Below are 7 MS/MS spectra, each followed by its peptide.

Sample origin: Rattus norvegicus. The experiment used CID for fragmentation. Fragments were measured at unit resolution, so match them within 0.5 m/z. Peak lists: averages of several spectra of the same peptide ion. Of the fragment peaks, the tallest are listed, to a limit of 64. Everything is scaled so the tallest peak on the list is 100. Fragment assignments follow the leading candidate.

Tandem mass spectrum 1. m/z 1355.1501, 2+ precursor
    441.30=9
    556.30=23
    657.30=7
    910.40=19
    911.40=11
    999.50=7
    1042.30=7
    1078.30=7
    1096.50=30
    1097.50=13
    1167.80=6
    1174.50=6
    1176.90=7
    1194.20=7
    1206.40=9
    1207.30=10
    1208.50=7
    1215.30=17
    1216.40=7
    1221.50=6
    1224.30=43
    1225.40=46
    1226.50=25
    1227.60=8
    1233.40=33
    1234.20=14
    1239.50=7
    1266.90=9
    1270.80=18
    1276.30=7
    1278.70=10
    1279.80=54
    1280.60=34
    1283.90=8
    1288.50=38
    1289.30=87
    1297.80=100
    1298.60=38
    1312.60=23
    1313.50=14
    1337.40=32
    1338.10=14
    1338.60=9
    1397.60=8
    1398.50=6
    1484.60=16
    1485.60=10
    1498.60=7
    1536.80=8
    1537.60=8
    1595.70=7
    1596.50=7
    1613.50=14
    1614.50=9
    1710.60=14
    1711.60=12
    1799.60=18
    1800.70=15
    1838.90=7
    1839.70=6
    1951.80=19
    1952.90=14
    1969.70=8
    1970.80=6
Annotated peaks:
y5+	556.30
y6+	657.30
y9+	999.50
y13+	1397.60
y14+	1484.60
y15+	1613.50
y16+	1799.60
y18+	1969.70
b8+	910.40
b9+	1096.50
b10+	1225.40
b11+	1312.60
b15+	1710.60
b16+	1838.90
b17+	1951.80
b22++	1233.40
b23++	1297.80
b9-H2O+	1078.30
b10-H2O+	1207.30
b8+ M+1	911.40
b9+ M+1	1097.50
b11+ M+1	1313.50
y13+ M+1	1398.50
y14+ M+1	1485.60
y15+ M+1	1614.50
b15+ M+1	1711.60
y16+ M+1	1800.70
b17+ M+1	1952.90
y18+ M+1	1970.80
Proposed sequence: FTDKFTGLWESGPEDQLTTPTLEP
Estimated confidence: very strong
Other possibilities: n/a

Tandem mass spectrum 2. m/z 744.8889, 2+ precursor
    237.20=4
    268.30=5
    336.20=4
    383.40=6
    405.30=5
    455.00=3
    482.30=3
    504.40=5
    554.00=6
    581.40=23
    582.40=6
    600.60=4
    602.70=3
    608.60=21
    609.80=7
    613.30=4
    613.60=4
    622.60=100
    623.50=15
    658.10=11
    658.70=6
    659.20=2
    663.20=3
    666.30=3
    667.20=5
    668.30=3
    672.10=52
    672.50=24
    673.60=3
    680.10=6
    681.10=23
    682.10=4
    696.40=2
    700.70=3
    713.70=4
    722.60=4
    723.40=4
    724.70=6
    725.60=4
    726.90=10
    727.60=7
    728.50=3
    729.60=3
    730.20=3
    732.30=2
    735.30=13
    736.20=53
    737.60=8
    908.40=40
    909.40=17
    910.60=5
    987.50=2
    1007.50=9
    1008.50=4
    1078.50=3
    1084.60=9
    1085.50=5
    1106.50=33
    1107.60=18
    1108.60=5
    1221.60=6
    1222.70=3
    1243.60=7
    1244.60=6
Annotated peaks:
y4+	482.30
y5+	581.40
y6+	696.40
y9+	987.50
y10+	1084.60
y11+	1221.60
b3+	405.30
b8+	908.40
b9+	1007.50
b10+	1106.50
b11+	1243.60
b11++	622.60
b12++	672.10
a10+	1078.50
precursor-H2O++	736.20
y5+ M+1	582.40
b8+ M+1	909.40
b9+ M+1	1008.50
y10+ M+1	1085.50
b10+ M+1	1107.60
y11+ M+1	1222.70
b11+ M+1	1244.60
Proposed sequence: E(pyro)RHPGSFDVVHVK
Estimated confidence: very strong
Other possibilities: n/a

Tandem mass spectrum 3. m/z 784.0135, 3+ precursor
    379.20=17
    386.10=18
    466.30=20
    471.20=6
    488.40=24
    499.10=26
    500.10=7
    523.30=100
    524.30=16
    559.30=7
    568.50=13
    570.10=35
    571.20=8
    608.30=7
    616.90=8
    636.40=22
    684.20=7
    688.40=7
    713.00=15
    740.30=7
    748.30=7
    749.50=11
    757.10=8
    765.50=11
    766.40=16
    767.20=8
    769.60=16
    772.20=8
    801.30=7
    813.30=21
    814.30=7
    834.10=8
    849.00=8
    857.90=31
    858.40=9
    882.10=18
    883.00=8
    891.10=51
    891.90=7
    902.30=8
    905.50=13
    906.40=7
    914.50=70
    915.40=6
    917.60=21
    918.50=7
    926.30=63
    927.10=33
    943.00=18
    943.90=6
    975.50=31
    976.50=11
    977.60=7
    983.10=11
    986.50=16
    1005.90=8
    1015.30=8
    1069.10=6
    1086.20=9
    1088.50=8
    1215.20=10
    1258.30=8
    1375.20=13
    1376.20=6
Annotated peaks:
y3+	379.20
y4+	466.30
y5+	523.30
y6+	636.40
y7+	749.50
y9+	975.50
y9++	488.40
y10++	568.50
y12++	713.00
y13++	769.60
y14++	834.10
y15++	891.10
y17++	983.10
b3+	386.10
b4+	499.10
b5+	570.10
b6+	684.20
b7+	813.30
b9+	1086.20
b10++	608.30
b11++	688.40
b13++	801.30
b14++	857.90
b15++	914.50
b16++	943.00
b17++	986.50
b19++	1088.50
y10-H2O++	559.30
y15-H2O++	882.10
y16-H2O++	917.60
b14-H2O++	849.00
b15-H2O++	905.50
b18-H2O++	1005.90
a4+	471.20
b8+ or y16++	926.30
b4+ M+1	500.10
y5+ M+1	524.30
b5+ M+1	571.20
b7+ M+1	814.30
y9+ M+1	976.50
Proposed sequence: C(pyrocam)NQIANELC(cam)EC(cam)PELLGSGFR
Estimated confidence: very strong
Other possibilities: n/a

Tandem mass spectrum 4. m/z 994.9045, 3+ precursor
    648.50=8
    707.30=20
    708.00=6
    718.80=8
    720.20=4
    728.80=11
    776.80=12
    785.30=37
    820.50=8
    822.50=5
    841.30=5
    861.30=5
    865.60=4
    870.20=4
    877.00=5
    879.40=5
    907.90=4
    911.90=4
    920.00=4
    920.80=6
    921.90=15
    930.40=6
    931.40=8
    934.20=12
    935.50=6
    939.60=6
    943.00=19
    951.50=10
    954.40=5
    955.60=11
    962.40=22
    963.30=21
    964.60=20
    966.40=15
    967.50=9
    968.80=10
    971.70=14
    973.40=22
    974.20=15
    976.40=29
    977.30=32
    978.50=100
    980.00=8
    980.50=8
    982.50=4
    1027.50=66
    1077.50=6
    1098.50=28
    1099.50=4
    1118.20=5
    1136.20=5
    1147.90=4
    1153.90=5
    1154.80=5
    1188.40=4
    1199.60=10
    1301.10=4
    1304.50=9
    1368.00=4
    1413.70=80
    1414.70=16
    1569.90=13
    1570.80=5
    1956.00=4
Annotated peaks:
y8+	930.40
y9+	1027.50
y10+	1098.50
y13+	1413.70
y13++	707.30
y15++	820.50
b9+	973.40
b14++	728.80
b15+	1569.90
b15++	785.30
b17++	907.90
b18++	943.00
b19+	1956.00
b19++	978.50
b18-H2O++	934.20
b15-NH3++ or b15-H2O++	776.80
y10+ M+1	1099.50
y13+ M+1	1414.70
b15+ M+1	1570.80
Proposed sequence: DSPKPALYTTLVGLIPFAAPPLIM(ox)VITK
Estimated confidence: strong
Other possibilities: n/a

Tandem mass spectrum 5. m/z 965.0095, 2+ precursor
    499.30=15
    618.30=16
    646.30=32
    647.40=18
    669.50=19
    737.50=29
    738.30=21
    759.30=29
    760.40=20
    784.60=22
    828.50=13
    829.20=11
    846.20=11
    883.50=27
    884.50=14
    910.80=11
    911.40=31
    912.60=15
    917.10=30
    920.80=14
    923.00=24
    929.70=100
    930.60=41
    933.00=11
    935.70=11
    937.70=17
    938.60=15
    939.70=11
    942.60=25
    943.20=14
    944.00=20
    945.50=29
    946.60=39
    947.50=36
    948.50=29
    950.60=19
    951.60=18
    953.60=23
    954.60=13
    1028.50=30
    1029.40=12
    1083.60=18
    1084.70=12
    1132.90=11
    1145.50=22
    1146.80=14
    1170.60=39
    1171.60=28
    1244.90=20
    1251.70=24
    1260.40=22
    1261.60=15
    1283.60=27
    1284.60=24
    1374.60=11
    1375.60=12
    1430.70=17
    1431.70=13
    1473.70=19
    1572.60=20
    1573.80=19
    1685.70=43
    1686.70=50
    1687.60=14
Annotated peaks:
y6+	669.50
y8+	883.50
y10+	1083.60
y11+	1170.60
y12+	1283.60
y13+	1430.70
b4+	499.30
b5+	646.30
b6+	759.30
b7+	846.20
b10+	1145.50
b11+	1260.40
b12+	1374.60
b13+	1473.70
b13++	737.50
b14+	1572.60
b15+	1685.70
b9-H2O+	1028.50
a5+	618.30
y7+ or y14++	784.60
b5+ M+1	647.40
y8+ M+1	884.50
b9-H2O+ M+1	1029.40
y10+ M+1	1084.70
y11+ M+1	1171.60
b11+ M+1	1261.60
y12+ M+1	1284.60
b12+ M+1	1375.60
y13+ M+1	1431.70
b15+ M+1	1686.70
Proposed sequence: E(pyro)SYHFLSTVVDNVVLPK
Estimated confidence: very strong
Other possibilities: n/a

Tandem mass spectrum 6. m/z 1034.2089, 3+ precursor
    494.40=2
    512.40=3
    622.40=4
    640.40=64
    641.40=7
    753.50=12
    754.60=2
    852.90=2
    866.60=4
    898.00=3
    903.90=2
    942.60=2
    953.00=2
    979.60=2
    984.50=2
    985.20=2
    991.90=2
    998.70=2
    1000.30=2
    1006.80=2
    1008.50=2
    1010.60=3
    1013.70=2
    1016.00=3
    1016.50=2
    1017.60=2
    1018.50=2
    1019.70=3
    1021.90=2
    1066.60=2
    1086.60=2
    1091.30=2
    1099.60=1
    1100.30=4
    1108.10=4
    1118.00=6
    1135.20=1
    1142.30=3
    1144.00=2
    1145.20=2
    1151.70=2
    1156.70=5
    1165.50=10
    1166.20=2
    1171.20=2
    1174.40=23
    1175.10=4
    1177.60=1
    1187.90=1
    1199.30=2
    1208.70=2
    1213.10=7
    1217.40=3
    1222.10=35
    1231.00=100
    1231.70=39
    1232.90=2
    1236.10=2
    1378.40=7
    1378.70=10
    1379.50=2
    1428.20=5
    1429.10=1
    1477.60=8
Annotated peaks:
y6+	640.40
y7+	753.50
y8+	866.60
y19++	1006.80
b21++	1118.00
b22++	1174.40
b23++	1231.00
b26++	1378.70
b27++	1428.20
y6-H2O+	622.40
b22-H2O++	1165.50
b23-H2O++	1222.10
b28++ or y28-H2O++	1477.60
y6+ M+1	641.40
y7+ M+1	754.60
Proposed sequence: EHTFSSLLCASDAELSETLSLLLPPTVVK
Estimated confidence: strong
Other possibilities: n/a

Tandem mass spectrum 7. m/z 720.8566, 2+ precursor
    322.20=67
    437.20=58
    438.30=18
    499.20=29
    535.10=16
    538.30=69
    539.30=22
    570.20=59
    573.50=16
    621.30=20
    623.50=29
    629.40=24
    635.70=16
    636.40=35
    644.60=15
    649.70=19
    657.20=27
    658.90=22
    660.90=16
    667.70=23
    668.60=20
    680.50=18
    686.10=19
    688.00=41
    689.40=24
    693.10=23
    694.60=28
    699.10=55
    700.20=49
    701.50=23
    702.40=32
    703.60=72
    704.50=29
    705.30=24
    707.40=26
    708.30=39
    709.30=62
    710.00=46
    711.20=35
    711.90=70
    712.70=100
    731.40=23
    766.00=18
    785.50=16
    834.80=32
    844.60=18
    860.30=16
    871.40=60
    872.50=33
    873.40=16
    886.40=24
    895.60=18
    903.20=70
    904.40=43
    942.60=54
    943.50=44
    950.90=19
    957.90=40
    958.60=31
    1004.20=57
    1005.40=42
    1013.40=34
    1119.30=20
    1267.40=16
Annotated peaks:
y2+	322.20
y3+	437.20
y4+	538.30
y6+	871.40
y7+	942.60
y8+	1013.40
b5+	499.20
b6+	570.20
y5-NH3+	707.40
a7+	689.40
precursor-H2O++	711.90
y3+ M+1	438.30
y4+ M+1	539.30
y6+ M+1	872.50
Proposed sequence: GAWLAAFWTDFR
Estimated confidence: very strong
Other possibilities: n/a